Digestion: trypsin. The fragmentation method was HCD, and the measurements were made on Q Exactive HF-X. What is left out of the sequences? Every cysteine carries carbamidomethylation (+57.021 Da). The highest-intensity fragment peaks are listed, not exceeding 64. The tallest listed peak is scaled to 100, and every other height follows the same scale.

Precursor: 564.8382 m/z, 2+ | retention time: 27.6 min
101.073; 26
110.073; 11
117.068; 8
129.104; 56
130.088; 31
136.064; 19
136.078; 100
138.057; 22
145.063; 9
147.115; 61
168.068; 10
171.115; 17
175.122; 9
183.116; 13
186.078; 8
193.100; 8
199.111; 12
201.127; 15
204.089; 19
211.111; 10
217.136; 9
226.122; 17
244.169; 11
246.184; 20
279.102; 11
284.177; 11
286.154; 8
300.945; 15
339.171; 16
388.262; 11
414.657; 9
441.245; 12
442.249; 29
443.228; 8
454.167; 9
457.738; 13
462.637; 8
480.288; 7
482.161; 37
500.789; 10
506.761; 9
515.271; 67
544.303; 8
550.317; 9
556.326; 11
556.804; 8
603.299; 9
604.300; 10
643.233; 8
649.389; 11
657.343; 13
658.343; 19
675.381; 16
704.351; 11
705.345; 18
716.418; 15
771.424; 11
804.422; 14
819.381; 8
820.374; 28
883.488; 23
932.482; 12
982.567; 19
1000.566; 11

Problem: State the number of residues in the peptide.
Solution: Residue count: 10.

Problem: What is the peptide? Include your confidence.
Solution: {"KGNIHVYAVK": "99%"}

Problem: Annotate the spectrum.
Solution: y1 147.12; y2 246.18; y4 480.29; y6 716.42; y9 1000.57; y9(2+) 500.79; b5 550.32; b6 649.39; b8 883.49; b8(2+) 442.25; b9 982.57; y1-18 129.10; y1-17 130.09; precursor-17(2+) 556.33; Imm-H 110.07; Imm-Y 136.08
Probably mixed in: TPQETADAAVK, charge 2, m/z 565.80; its peaks: b2 199.11; y4 388.26; y7 675.38; y8 804.42; y9 932.48